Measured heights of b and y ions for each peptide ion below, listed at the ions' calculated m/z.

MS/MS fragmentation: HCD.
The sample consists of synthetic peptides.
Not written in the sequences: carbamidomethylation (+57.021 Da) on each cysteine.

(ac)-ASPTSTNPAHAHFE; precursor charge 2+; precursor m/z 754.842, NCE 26
201.087	5	b2
295.129	14	y2
298.140	3	b3
399.187	11	b4
432.188	9	y3
503.225	10	y4
555.752	8	y10 2+
606.276	4	y11 2+
607.781	14	b12 2+
640.284	11	y5
654.802	100	y12 2+
681.315	9	b13 2+
698.318	40	y13 2+
711.321	4	y6
808.374	47	y7
922.417	19	y8
1006.459	4	b10
1023.464	17	y9
1110.496	18	y10
1211.544	11	y11
1214.555	7	b12
1308.597	9	y12

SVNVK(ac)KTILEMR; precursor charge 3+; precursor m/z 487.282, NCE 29
175.119	5	y1
187.108	27	b2
274.647	1	y4 2+
301.151	6	b3
306.159	19	y2
400.237	1	b7 2+
435.202	15	y3
445.760	3	y7 2+
530.813	38	y8 2+
548.286	33	y4
580.347	22	y9 2+
637.368	100	y10 2+
661.370	11	y5
686.903	4	y11 2+
762.418	28	y6
799.467	6	b7
890.513	20	y7
912.551	1	b8
1060.618	12	y8

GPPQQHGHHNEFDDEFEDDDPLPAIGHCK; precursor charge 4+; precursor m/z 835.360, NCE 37
147.113	9	y1
155.081	20	b2
252.134	4	b3
307.143	23	y2
380.193	4	b4
391.703	28	y7 2+
444.202	14	y3
501.224	34	y4
508.251	5	b5
545.750	3	b10 2+
610.271	5	b11 2+
614.308	22	y5
645.310	5	b6
683.805	5	b12 2+
685.345	21	y6
702.332	3	b7
741.319	7	b13 2+
782.398	100	y7
798.832	17	b14 2+
863.354	34	b15 2+
895.482	10	y8
936.888	7	b16 2+
976.450	7	b9
992.535	10	y9
1090.493	7	b10
1116.436	6	b19 2+
1173.950	12	b20 2+
1366.604	2	b12

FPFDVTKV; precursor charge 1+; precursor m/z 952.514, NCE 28
245.128	23	b2
246.181	12	y2
347.229	19	y3
392.197	8	b3
446.297	17	y4
507.224	71	b4
561.324	20	y5
606.292	75	b5
707.340	47	b6
708.393	10	y6
805.445	27	y7
835.435	100	b7

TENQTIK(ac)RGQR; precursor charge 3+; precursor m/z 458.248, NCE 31
175.119	3	y1
231.098	11	b2
258.654	2	y4 2+
343.706	4	y5 2+
360.199	2	y3
400.248	6	y6 2+
450.772	15	y7 2+
514.802	15	y8 2+
571.823	100	y9 2+
636.344	24	y10 2+

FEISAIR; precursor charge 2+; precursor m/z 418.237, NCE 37
175.119	61	y1
277.118	36	b2
288.203	9	y2
359.240	15	y3
446.272	81	y4
559.356	100	y5
688.399	30	y6

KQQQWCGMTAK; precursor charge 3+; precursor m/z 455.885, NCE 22
147.113	5	y1
218.150	4	y2
254.133	2	y5 2+
257.161	3	b2
319.198	9	y3
334.149	13	y6 2+
350.182	19	b5 2+
385.219	10	b3
427.188	16	y7 2+
430.198	6	b6 2+
491.218	4	y8 2+
507.260	100	y5
513.278	36	b4
555.247	2	y9 2+
610.271	1	b10 2+
619.276	2	y10 2+
667.290	71	y6
699.357	13	b5
853.370	11	y7

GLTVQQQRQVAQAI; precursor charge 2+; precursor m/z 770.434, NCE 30
132.102	19	y1
171.113	5	b2
203.139	18	y2
272.160	100	b3
331.198	18	y3
371.229	32	b4
402.235	11	y4
456.257	9	b8 2+
499.287	12	b5
520.286	76	b9 2+
569.820	65	b10 2+
605.339	46	b11 2+
627.346	9	b6
669.368	47	b12 2+
704.886	35	b13 2+
755.405	7	b7
785.463	23	y7
911.506	17	b8
913.521	20	y8
1039.564	24	b9
1041.580	36	y9
1138.633	67	b10
1169.639	57	y10
1209.670	80	b11
1268.707	15	y11
1337.728	9	b12